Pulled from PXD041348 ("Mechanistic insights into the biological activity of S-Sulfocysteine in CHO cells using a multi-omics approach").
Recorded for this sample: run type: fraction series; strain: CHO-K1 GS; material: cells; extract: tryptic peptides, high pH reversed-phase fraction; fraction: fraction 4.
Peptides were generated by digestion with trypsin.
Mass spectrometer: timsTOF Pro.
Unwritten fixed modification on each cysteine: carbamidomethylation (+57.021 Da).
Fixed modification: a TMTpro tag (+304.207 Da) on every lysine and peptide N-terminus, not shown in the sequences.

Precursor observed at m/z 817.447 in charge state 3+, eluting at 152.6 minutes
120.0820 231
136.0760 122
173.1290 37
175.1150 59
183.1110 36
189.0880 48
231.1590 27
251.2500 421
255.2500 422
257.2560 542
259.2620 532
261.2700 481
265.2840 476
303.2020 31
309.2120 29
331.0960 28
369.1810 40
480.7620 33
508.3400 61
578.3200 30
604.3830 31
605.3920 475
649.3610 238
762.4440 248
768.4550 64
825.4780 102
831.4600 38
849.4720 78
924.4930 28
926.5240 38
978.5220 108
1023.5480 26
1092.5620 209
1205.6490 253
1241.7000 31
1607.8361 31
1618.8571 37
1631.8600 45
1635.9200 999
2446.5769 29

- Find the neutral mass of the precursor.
  2449.319 Da, obtained as 3 × (m/z − 1.00728).

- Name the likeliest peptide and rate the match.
  WSAISENLFATTGYPGK (0.99)

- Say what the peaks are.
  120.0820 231 immonium F
136.0760 122 immonium Y
173.1290 37 n/a
175.1150 59 n/a
183.1110 36 n/a
189.0880 48 n/a
231.1590 27 n/a
251.2500 421 n/a
255.2500 422 n/a
257.2560 542 n/a
259.2620 532 n/a
261.2700 481 n/a
265.2840 476 n/a
303.2020 31 y3++
309.2120 29 n/a
331.0960 28 n/a
369.1810 40 n/a
480.7620 33 n/a
508.3400 61 y2
578.3200 30 b2
604.3830 31 n/a
605.3920 475 y3
649.3610 238 b3
762.4440 248 b4
768.4550 64 y4
825.4780 102 y5
831.4600 38 b5-H2O
849.4720 78 b5
924.4930 28 n/a
926.5240 38 y6
978.5220 108 b6
1023.5480 26 n/a
1092.5620 209 b7
1205.6490 253 b8
1241.7000 31 n/a
1607.8361 31 b12-H2O
1618.8571 37 n/a
1631.8600 45 n/a
1635.9200 999 n/a
2446.5769 29 n/a

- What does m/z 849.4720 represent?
  m/z 849.4720 represents b5, namely the first 5 residues (WSAIS), charge 1+.

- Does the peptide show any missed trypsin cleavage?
  No, none.

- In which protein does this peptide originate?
  Nucleoporin Nup37 (Nup37, G3H675), residues 259 to 275.

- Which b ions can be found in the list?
  b2, b3, b4, b5, b6, b7 and b8.